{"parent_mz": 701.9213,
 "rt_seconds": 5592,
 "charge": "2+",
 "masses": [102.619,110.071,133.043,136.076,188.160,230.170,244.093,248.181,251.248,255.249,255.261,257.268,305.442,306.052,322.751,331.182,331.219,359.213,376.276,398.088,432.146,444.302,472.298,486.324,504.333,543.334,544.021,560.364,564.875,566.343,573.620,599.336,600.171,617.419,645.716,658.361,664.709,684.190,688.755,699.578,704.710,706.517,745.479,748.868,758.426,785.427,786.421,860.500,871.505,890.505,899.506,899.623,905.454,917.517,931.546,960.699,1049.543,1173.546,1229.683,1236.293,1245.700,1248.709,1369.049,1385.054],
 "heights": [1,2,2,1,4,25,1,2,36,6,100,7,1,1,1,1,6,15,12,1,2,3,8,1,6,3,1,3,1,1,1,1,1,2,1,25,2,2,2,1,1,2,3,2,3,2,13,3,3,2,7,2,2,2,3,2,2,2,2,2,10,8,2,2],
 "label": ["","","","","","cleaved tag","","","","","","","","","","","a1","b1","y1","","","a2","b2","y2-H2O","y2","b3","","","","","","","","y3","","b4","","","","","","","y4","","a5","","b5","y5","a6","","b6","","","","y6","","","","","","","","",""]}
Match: [+229.1629]-ELADQLQK[+229.1629]
Estimated confidence: 99%
Lower-ranked matches: none in contention
Modifications: a TMT 6/10/11-plex tag on the N-terminus and a TMT 6/10/11-plex tag on K8
Chemical formula: C56[13C]8H109N13[15N]2O19
Precursor error: +3.4 ppm
Explained intensity: 37%
Bond coverage: 7 of 7
Protein: VWFD domain-containing protein (MGAL_10B075027, A0A8B6DL53)
Location: 906-913
Species: Mytilus galloprovincialis
Stretches of unproven order: none

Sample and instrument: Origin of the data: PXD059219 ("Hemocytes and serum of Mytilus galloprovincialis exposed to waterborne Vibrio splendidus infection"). Species: Mytilus galloprovincialis. Enzyme used for proteolysis: trypsin. The spectra were recorded on LTQ Orbitrap Elite.